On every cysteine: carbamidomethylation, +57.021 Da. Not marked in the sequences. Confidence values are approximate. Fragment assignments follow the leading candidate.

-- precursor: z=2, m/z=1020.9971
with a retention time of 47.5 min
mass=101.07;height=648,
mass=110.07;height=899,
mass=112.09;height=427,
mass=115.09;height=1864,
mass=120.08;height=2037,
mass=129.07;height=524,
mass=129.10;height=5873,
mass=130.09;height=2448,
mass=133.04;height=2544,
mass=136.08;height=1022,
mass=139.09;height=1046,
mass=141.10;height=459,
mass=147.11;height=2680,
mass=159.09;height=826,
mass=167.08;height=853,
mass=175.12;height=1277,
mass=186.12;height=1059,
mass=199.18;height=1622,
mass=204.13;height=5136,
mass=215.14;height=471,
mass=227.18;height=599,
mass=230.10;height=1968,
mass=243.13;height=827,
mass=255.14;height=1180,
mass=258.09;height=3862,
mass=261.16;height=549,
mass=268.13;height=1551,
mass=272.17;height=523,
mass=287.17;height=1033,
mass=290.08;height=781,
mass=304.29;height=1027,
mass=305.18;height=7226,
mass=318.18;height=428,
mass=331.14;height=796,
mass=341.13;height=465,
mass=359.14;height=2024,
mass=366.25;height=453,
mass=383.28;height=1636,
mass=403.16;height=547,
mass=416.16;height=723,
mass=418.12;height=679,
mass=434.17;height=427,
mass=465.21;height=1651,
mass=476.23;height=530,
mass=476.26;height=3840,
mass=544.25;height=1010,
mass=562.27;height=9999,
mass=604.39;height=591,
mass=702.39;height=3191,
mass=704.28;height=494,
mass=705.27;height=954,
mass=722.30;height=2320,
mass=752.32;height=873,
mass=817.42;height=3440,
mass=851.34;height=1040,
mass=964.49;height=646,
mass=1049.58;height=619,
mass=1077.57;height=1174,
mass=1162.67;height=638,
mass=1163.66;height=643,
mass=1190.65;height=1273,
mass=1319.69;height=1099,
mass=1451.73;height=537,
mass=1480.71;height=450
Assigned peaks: 147.11 [y1], 204.13 [y2], 305.18 [y3], 465.21 [y4], 562.27 [y5], 722.30 [y6], 851.34 [y7], 227.18 [b2], 383.28 [b3], 702.39 [b6], 817.42 [b7], 964.49 [b8], 1077.57 [b9], 1190.65 [b10], 1319.69 [b11], 129.10 [y1-H2O], 130.09 [y1-NH3], 186.12 [y2-H2O], 287.17 [y3-H2O], 544.25 [y5-H2O], 704.28 [y6-H2O], 705.27 [y6-NH3], 366.25 [b3-NH3], 199.18 [a2], 1049.58 [a9], 1162.67 [a10], 215.14 [internal LE-CO], 230.10 [internal CP-CO], 243.13 [internal LE], 258.09 [internal CP], 261.16 [internal FL], 290.08 [internal EC], 341.13 [internal PCT-H2O], 359.14 [internal PCT], 403.16 [internal LEC], 416.16 [internal PCTG], 418.12 [internal CPC], 476.23 [internal RFGD], 112.09 [R-NH3 immonium], 120.08 [F immonium], 133.04 [C(cam) immonium]
Proposed sequence: IIRFGDDFLLECPCTGK (99%)
Modifications: only the fixed ones | Precursor mass error: -0.6 ppm | Neutral mass: 2039.980 Da | Order not fixed by the main ion series: F4-D6

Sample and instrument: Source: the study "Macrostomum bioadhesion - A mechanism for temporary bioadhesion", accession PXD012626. The specimen is from Macrostomum lignano. The sample: strain: DV1. The digest was prepared with trypsin. Which instrument and fragmentation? Q Exactive and HCD.